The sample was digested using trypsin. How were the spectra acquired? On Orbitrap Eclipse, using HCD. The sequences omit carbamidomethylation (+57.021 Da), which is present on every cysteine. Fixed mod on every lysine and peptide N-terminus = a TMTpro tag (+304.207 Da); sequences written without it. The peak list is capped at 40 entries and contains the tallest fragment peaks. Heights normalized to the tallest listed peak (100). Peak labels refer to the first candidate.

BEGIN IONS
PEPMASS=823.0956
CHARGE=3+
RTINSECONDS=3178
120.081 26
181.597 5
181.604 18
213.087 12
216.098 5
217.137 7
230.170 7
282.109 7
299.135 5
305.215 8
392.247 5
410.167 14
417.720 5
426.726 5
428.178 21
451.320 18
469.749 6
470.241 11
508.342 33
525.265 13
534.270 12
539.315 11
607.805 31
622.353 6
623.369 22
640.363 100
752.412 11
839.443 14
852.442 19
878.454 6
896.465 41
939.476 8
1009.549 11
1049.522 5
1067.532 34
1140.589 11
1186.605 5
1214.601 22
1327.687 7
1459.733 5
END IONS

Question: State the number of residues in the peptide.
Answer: It has 17 residues.

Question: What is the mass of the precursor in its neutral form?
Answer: Neutral mass: 2466.265 Da; formula: (m/z − 1.00728) × 3.

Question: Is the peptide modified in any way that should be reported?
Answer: No, nothing to report.

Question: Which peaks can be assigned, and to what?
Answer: y1 = 451.320 | y2 = 508.342 | y3 = 623.369 | y4 = 752.412 | y5 = 839.443 | y6 = 896.465 | y7 = 1009.549 | y8 = 1140.589 | b1 = 392.247 | b2 = 539.315 | b3 = 640.363 | b5 = 852.442 | b6 = 939.476 | b7 = 1067.532 | b8 = 1214.601 | b9 = 1327.687 | y6-H2O = 878.454 | b3-H2O = 622.353 | b7-H2O = 1049.522 | a8 = 1186.605 | internal-PD = 213.087 | internal-SQ = 216.098 | internal-PDSQ = 428.178 | imm(F) = 120.081 | cleaved tag = 305.215

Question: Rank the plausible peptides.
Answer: SFTPDSQFIMIGSEDGK - confident

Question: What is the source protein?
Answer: WD repeat-containing protein 82 (Wdr82, Q8BFQ4), residues 246 to 262.

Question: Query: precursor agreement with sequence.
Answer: That is an error of +2.1 ppm, since the calculated m/z is 823.0939.

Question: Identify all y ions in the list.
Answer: y1, y2, y3, y4, y5, y6, y7 and y8.

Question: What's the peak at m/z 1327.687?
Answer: The ion at m/z 1327.687 is b9, corresponding to the first 9 residues (SFTPDSQFI), charge 1+.